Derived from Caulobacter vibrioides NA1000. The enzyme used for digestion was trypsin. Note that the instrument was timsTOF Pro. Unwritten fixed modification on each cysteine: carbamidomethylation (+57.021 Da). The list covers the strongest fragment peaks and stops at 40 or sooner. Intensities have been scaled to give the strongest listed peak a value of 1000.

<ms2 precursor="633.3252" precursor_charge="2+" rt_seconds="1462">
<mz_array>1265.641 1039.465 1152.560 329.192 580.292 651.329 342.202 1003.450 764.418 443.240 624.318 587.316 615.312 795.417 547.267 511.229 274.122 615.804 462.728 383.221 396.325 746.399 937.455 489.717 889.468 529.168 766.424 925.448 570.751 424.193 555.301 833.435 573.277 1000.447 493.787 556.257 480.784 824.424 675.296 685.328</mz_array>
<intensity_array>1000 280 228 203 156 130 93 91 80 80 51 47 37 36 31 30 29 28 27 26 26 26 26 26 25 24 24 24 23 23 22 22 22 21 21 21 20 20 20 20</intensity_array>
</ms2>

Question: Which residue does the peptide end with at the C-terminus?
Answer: Arginine, R.

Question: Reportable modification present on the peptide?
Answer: None to report.

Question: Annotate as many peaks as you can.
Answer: {"329.192": "y3", "443.240": "y4", "580.292": "y5", "651.329": "y6", "764.418": "y7", "462.728": "y8^2", "1039.465": "y9", "1152.560": "y10", "342.202": "b3", "615.312": "b5", "937.455": "b8", "511.229": "y9-18^2", "624.318": "precursor-18^2", "1265.641": "precursor", "274.122": "int. CL"}

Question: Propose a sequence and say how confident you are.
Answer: LLDCLAHNPGR
Confidence: 99%

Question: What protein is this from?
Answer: Two-component response regulator (CCNA_01362, A0A0H3C740), residues 158 to 168.

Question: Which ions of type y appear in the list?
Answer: y3, y4, y5, y6, y7, y8, y9 and y10.

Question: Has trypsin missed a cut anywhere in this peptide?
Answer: Missed cleavages: none.

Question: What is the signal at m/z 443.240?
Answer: The ion observed at m/z 443.240 is y4. It represents the last 4 residues (NPGR), charge 1+.